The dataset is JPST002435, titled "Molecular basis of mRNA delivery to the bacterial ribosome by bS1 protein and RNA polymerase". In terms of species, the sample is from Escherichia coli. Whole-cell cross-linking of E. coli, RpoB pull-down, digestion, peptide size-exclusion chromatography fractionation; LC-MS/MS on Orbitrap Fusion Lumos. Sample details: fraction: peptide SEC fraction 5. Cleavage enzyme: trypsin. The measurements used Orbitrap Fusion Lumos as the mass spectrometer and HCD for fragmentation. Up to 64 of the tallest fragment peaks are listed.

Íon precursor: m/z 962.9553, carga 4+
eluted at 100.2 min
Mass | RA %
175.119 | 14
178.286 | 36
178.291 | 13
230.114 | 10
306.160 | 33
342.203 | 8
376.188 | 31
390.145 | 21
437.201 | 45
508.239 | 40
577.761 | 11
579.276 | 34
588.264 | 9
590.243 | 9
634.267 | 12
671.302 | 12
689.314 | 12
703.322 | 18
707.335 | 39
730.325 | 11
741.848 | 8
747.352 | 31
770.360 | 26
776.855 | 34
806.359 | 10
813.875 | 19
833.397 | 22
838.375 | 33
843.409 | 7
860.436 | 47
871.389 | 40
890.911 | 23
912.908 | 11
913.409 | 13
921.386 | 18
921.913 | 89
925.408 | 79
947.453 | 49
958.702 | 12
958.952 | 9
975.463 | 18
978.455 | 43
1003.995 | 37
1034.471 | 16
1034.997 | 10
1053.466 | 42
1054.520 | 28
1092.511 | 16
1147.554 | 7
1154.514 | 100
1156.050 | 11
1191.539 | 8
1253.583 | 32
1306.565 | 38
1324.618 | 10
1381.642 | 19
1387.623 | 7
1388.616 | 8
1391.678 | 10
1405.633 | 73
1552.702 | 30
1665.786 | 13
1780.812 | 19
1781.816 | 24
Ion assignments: y1 175.119 | y2 306.160 | y3 437.201 | y4 508.239 | y5 579.276 | y6 707.335 | y7 838.375 | y8 925.408 | y9 1053.466 | y10 1154.514 | y10(2+) 577.761 | y11 1253.583 | y12 1324.618 | y13 1381.642 | y14(2+) 741.848 | y15(2+) 770.360 | y16(2+) 813.875 | y17(2+) 871.389 | y18(2+) 921.913 | y19(2+) 978.455 | y20(2+) 1034.997 | y21(2+) 1092.511 | b4 390.145 | b6 634.267 | b7 747.352 | b8 860.436 | b9 975.463 | b11 1191.539 | b12 1306.565 | b13 1405.633 | b14 1552.702 | b15 1665.786 | b16 1780.812 | y18-18(2+) 912.908 | b7-17 730.325 | b8-17 843.409 | b13-18 1387.623 | b13-17 1388.616 | parent-17(4+) 958.702 | internal TQ 230.114 | internal LLD 342.203 | internal FID 376.188 | y18-18(2+) isotope 913.409 | parent-17(4+) isotope 958.952 | b16 isotope 1781.816
Candidates:
* SGMNPFLLDSEDVFIDLLTDSGTGAVTQSMQAAMMR | 99%
PTMs: none
Elemental formula: C163H262N42O57S4
Theoretical neutral mass: 3847.7777 Da
Precursor error: +3.7 ppm
Intensity explained: 77%
Cleavages seen: 30 of 35
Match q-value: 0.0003
Protein's organism: Escherichia coli
Measured neutral mass: 3847.792 Da
Order not fixed by the main ion series: S1-N4, P5-F6, S10-E11